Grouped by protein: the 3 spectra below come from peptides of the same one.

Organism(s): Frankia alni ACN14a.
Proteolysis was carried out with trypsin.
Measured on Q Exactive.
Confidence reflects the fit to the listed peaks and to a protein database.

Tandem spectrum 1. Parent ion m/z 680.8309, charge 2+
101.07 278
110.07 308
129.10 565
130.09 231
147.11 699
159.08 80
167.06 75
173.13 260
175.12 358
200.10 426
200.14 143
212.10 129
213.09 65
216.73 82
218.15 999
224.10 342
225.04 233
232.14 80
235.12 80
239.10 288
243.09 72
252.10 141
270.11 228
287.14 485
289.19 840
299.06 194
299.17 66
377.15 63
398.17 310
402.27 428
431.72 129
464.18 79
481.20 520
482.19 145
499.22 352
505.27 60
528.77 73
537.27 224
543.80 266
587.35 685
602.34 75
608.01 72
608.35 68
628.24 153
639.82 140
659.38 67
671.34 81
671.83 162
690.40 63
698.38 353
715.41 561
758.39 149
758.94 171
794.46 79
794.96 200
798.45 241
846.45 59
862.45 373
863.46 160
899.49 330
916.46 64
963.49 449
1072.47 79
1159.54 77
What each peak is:
- y1 +K, 147.11
- y2 +A, 218.15
- y3 +A, 289.19
- y4 +L, 402.27
- y6 +GQ, 587.35
- y7 +Q, 715.41
- y8 +M[Oxidation], 862.45
- y8++, 431.72
- y9 +T, 963.49
- b3 +[Gln->pyro-Glu]-QSA, 270.11
- b4 +Q, 398.17
- b5 +T, 499.22
- b10, 1072.47
- y1-H2O, 129.10
- y1-NH3, 130.09
- y2-H2O, 200.14
- y7-NH3, 698.38
- y8-CH4SO, 798.45
- y9-CH4SO, 899.49
- y10-H2O++, 537.27
- b3-H2O, 252.10
- b5-H2O, 481.20
- b5-NH3, 482.19
- b6-H2O, 628.24
- precursor-H2O++, 671.83
- int. SA, 159.08
- int. AQ, 200.10
- int. SAQ, 287.14
- int. GQL, 299.17
- int. QTM[Oxidation], 377.15
- Imm-Q, 101.07
Possible identities: {"[Gln->pyro-Glu]-QSAQTM[Oxidation]QGQLAAK": "99%"}

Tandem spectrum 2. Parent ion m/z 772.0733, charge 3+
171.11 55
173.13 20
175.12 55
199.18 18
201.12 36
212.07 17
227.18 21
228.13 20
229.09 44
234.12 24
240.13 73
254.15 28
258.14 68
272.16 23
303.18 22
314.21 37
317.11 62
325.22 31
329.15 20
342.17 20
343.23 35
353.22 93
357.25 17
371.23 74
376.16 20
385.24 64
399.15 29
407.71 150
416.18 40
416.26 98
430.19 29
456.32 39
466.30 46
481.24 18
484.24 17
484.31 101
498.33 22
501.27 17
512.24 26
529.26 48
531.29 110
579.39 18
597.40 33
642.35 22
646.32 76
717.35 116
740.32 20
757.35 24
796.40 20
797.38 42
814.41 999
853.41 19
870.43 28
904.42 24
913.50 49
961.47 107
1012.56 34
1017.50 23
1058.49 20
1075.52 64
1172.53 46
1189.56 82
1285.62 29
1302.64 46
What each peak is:
- y1 +R, 175.12
- y2 +Q, 303.18
- y3 +L, 416.26
- y4 +D, 531.29
- y5 +D, 646.32
- y6 +A, 717.35
- y7 +P, 814.41
- y7++, 407.71
- y8 +F, 961.47
- y8++, 481.24
- y9 +N, 1075.52
- y10 +N, 1189.56
- y11 +L, 1302.64
- b2 +VA, 171.11
- b3 +S, 258.14
- b4 +L, 371.23
- b5 +I, 484.31
- b6 +I, 597.40
- b9 +SND, 913.50
- b10 +V, 1012.56
- y7-H2O, 796.40
- y7-NH3, 797.38
- y9-NH3, 1058.49
- y9-H2O++, 529.26
- y10-NH3, 1172.53
- y11-NH3, 1285.62
- b3-H2O, 240.13
- b4-H2O, 353.22
- b5-H2O, 466.30
- b6-H2O, 579.39
- a4, 343.23
- a5, 456.32
- int. SL-CO, 173.13
- int. LI-CO, 199.18
- int. SL, 201.12
- int. LI, 227.18
- int. LN, 228.13
- int. NN, 229.09
- int. ASL-H2O, 254.15
- int. ASL, 272.16
- int. SLI, 314.21
- int. SND, 317.11
- int. NDV, 329.15
- int. LNN, 342.17
- int. NNF, 376.16
- int. ASLI, 385.24
- int. PADD, 399.15
- int. SNDV, 416.18
- int. ISND, 430.19
- int. PADDL, 512.24
Possible identities: {"VASLIISNDVLNNFPADDLQR": "99%"}

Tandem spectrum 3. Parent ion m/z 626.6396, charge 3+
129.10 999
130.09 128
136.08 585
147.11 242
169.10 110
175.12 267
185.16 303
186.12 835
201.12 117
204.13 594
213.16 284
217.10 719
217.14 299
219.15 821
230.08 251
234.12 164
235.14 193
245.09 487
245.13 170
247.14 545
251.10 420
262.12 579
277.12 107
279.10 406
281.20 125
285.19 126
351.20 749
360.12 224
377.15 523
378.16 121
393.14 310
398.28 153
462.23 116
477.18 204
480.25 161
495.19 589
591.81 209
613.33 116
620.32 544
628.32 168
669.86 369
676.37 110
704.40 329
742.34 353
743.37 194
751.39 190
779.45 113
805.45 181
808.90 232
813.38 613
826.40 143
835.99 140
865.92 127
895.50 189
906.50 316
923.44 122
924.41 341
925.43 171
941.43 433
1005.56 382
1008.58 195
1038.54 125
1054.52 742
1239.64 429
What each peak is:
- y1 +K, 147.11
- y2 +G, 204.13
- y3 +F, 351.20
- y4 +E, 480.25
- y6 +DF, 742.34
- y7 +A, 813.38
- y8 +Q, 941.43
- y9 +L, 1054.52
- y10++ +K, 591.81
- y11 +G, 1239.64
- y11++, 620.32
- y12++ +V, 669.86
- y13++ +Y, 751.39
- y14++ +D, 808.90
- y15++ +N, 865.92
- b2 +FN, 262.12
- b3 +D, 377.15
- y1-H2O, 129.10
- y1-NH3, 130.09
- y2-H2O, 186.12
- y4-H2O, 462.23
- y8-NH3, 924.41
- b2-NH3, 245.09
- b3-NH3, 360.12
- a2, 234.12
- int. ND, 230.08
- int. DY-CO, 251.10
- int. FE, 277.12
- int. DY, 279.10
- int. VGK, 285.19
- int. NDY, 393.14
- int. VGKL, 398.28
- Imm-Y, 136.08
Possible identities: {"FNDYVGKLQADFEFGK": "99%"}

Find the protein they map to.
Tellurium resistance protein (FRAAL4961, Q0RFY7).

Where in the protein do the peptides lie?
QSAQTMQGQLAAK (9-21), VASLIISNDVLNNFPADDLQR (56-76), FNDYVGKLQADFEFGK (78-93).

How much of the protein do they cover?
50 of the 151 residues, or 33%.